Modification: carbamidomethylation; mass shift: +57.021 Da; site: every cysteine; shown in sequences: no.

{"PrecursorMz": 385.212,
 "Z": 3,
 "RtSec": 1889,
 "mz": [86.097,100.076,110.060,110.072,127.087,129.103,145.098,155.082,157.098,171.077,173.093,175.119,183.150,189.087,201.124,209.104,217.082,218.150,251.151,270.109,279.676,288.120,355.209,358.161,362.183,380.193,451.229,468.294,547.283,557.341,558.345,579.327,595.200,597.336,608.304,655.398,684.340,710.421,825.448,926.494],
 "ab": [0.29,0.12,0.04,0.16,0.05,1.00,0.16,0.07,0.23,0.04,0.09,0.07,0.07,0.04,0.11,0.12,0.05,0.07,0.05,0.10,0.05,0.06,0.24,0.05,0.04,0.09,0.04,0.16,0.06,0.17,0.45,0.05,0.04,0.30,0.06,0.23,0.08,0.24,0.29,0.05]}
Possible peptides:
#1 GVATDIEIHAK - 99%
PTMs: none | Explained intensity: 73% | Neutral mass: 1152.614 Da | Stretches of unproven order: G1-V2, A10-K11
Ions assigned: 218.15 [y2] | 355.21 [y3] | 468.29 [y4] | 597.34 [y5] | 710.42 [y6] | 825.45 [y7] | 926.49 [y8] | 157.10 [b2] | 201.12 [y2-NH3] | 579.33 [y5-H2O] | 129.10 [a2] | 145.10 [int. AT-CO] | 155.08 [int. AT-H2O] | 173.09 [int. AT] | 189.09 [int. TD-CO] | 209.10 [int. HA] | 217.08 [int. TD] | 251.15 [int. IH] | 270.11 [int. ATD-H2O] | 288.12 [int. ATD] | 358.16 [int. DIE] | 362.18 [int. EIH-H2O] | 380.19 [int. EIH] | 451.23 [int. EIHA] | 86.10 [imm. L/I] | 110.07 [imm. H]

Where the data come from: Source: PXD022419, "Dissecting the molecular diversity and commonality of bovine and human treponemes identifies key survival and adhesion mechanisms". Recorded for this sample: organism: Treponema phagedenis; material: cell pellet. Protein cleavage by trypsin. Data acquired on Q Exactive.